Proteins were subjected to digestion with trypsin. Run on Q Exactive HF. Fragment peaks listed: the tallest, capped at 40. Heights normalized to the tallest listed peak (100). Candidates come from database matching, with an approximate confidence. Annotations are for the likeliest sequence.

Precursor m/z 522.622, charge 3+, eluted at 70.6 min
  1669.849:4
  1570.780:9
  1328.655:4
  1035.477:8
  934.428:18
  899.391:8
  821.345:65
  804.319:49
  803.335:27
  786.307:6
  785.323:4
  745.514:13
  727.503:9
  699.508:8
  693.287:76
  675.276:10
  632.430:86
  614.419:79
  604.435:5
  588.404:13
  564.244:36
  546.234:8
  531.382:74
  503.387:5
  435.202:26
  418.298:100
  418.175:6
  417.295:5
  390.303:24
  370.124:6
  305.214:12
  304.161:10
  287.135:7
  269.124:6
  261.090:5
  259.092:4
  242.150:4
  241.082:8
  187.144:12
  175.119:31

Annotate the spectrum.
175.119 = y1, 304.161 = y2, 435.202 = y3, 564.244 = y4, 693.287 = y5, 821.345 = y6, 934.428 = y7, 1035.477 = y8, 418.298 = b1, 531.382 = b2, 632.430 = b3, 745.514 = b4, 287.135 = y2-NH3, 418.175 = y3-NH3, 546.234 = y4-H2O, 675.276 = y5-H2O, 803.335 = y6-H2O, 804.319 = y6-NH3, 614.419 = b3-H2O, 727.503 = b4-H2O, 390.303 = a1, 503.387 = a2, 604.435 = a3, 241.082 = int. EE-H2O, 242.150 = int. LQ, 259.092 = int. EE, 261.090 = int. EM, 305.214 = intact tag

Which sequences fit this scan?
[TMTpro]-IITLQEEMER - almost certain

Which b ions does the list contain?
b1, b2, b3 and b4.

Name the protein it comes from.
Protein RUFY3 (Rufy3, Q5FVJ0), residues 306 to 315.

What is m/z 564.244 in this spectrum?
At m/z 564.244: y4, corresponding to the last 4 residues (EMER), charge 1+.